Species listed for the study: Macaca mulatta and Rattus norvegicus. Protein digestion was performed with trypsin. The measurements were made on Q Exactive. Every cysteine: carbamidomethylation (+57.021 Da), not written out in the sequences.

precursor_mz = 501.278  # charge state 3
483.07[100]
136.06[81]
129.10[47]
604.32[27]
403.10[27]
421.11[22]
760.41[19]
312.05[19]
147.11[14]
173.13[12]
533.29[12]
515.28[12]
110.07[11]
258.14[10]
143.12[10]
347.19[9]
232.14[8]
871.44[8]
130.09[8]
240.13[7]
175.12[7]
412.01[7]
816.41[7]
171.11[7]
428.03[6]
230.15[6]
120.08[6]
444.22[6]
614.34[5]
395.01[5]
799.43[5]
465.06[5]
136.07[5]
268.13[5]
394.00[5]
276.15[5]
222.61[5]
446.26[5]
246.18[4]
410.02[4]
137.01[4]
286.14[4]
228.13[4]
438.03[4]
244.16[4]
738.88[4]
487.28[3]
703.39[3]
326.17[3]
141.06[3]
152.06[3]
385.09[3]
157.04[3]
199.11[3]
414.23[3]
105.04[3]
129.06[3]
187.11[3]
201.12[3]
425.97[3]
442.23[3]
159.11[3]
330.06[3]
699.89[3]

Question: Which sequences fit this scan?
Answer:
- TKEGVVQGVASVAEK | 0.99

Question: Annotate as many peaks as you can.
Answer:
ion	m/z
y(1) +K	147.11
y(2) +E	276.15
y(3) +A	347.19
y(4) +V	446.26
y(5) +S	533.29
y(6) +A	604.32
y(7) +V	703.39
y(8) +G	760.41
b(2) +TK	230.15
b(5) +EGV	515.28
b(5)++	258.14
b(6) +V	614.34
b(8) +QG	799.43
y(1)-H2O	129.10
y(1)-NH3	130.09
y(9)-NH3	871.44
a(5)	487.28
GVA internal	228.13
EGV-H2O internal	268.13
EGV internal	286.14
KEGV internal	414.23

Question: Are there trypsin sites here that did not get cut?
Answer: 1 missed: after K2.

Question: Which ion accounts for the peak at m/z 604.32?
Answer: The peak at m/z 604.32 is y(6): the last 6 residues (ASVAEK), charge 1+.